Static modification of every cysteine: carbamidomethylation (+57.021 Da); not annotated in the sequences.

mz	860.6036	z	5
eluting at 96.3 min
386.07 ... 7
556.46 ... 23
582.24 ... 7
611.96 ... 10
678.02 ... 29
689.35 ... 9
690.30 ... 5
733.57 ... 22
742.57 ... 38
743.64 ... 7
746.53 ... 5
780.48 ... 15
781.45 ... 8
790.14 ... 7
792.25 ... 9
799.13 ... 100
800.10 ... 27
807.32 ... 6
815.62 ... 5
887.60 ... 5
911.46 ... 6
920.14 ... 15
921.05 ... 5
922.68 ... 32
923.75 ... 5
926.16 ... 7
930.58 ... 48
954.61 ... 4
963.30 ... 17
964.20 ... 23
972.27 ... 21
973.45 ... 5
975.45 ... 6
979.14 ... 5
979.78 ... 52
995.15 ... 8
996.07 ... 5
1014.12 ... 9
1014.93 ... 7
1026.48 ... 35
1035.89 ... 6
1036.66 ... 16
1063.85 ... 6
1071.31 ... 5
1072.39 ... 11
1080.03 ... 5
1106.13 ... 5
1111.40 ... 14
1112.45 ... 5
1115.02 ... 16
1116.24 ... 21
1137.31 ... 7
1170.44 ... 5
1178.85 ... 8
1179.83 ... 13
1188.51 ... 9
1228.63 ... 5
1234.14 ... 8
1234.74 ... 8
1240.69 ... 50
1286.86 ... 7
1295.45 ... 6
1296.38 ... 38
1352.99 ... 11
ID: AQGEPVPVEQVTHLQDDVQSDTSEIIENEPGMHPHVHAE [near certain, 99%]
PTMs: none; Chemical formula: C182H280N52O67S; Monoisotopic mass: 4297.9822 Da; Mass error: -0.1 ppm; Intensity explained: 42%; Bonds covered: 12 of 38; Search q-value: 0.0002; Taxon: Schizosaccharomyces pombe; Measured neutral mass: 4297.982 Da; Order taken from the database: A1-E4, P5-V6, P7-D17, S20-D21, T22-S23, E24-I25, E27-N28, P30-H33, P34-E39
Marked peaks: b(4) 386.07 | y(10)^2 556.46 | b(6) 582.24 | y(12)^2 or b(13)-H2O^2 678.02 | y(6) 689.35 | y(6)+i 690.30 | y(13)^2 742.57 | y(14)^2 799.13 | y(16)^2 920.14 | b(17)^2 922.68 | b(18)^2 972.27 | y(18)^2 1014.12 | y(10) 1111.40 | y(10)+i 1112.45 | y(20)^2 1115.02 | b(21)^2 1137.31 | b(22)-H2O^2 or y(21)^2 1178.85 | y(22)^2 1228.63 | y(11) 1240.69

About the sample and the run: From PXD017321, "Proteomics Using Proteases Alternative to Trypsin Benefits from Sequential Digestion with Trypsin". Sample origin: Schizosaccharomyces pombe OY26. Sample details: strain: oy26; material: whole cell lysate; extract: in-gel digest with GluC. The protein sample was treated with Glu-C for digestion. These are CID spectra acquired on LTQ Orbitrap Elite. Fragment tolerance: 0.5 m/z.